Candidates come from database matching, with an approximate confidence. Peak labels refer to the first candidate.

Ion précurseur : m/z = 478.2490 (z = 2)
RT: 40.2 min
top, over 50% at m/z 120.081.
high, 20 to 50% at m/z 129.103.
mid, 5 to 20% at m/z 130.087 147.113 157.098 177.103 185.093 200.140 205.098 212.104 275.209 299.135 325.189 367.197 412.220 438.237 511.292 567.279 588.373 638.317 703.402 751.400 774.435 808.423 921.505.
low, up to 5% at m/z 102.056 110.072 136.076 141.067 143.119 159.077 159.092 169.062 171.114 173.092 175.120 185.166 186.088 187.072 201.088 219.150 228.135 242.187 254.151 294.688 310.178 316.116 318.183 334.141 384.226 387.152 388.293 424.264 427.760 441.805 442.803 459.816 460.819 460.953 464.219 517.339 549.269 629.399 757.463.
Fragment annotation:
mz,ion
147.11,y1 +K
310.18,y2 +Y
367.20,y3 +G
438.24,y4 +A
567.28,y5 +E
638.32,y6 +A
751.40,y7 +L
808.42,y8 +G
205.10,b2 +FG
318.18,b3 +L
129.10,y1-H2O
130.09,y1-NH3
549.27,y5-H2O
177.10,a2
143.12,GL-CO internal
171.11,GL internal
173.09,AE-CO internal
201.09,AE internal
102.06,imm. E
120.08,imm. F
136.08,imm. Y
Candidates:
* FGLAEAGYK (confidence 0.99)
Modifications: none
Molecular formula: C45H66N10O13
Intensity explained: 57%
Cleavages seen: 8 of 8
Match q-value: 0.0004
Precursor neutral mass: 954.483 Da
Peptide ends: one end was not made by the enzyme

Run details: Sampled organism(s): Saccharomyces cerevisiae. The study screens AMPylated (and phosphorylated) proteins in yeast mitochondria from wild-type cells and cells lacking the SelO-family AMPylase Fmp40. Percoll-purified mitochondria from both strains were analysed label-free, alongside Trx3-myc pull-downs from both backgrounds. A role for Atp16 serine 29 modification in ATP synthase coupling was then tested with point mutants. Protease: trypsin. Precursor fragmentation: HCD.